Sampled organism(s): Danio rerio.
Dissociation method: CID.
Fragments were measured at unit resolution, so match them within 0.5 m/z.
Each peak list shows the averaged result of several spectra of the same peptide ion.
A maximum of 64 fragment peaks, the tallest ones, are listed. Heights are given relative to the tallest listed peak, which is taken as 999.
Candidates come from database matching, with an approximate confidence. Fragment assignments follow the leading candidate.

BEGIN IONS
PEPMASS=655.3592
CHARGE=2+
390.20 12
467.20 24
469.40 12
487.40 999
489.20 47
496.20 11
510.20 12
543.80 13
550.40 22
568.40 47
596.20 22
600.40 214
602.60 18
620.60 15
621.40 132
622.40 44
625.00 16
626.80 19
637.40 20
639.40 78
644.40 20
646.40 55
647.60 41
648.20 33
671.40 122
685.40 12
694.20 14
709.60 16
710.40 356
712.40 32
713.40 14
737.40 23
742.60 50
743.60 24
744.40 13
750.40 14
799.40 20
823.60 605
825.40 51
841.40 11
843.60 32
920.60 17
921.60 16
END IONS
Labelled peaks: 487.40 (y4) | 600.40 (y5 +L) | 671.40 (y6 +A) | 742.60 (y7 +A) | 843.60 (y8 +T) | 467.20 (b4) | 568.40 (b5 +T) | 639.40 (b6 +A) | 710.40 (b7 +A) | 823.60 (b8 +L) | 825.40 (y8-H2O) | 550.40 (b5-H2O) | 621.40 (b6-H2O) | 646.40 (precursor-H2O++) | 622.40 (b6-H2O 13C) | 743.60 (y7 13C)
Leading candidate: E(pyro)IELTAALPSQR (confidence 0.99)
Modifications: cyclisation to pyroglutamate on E1 | Calculated monoisotopic mass: 1308.7038 Da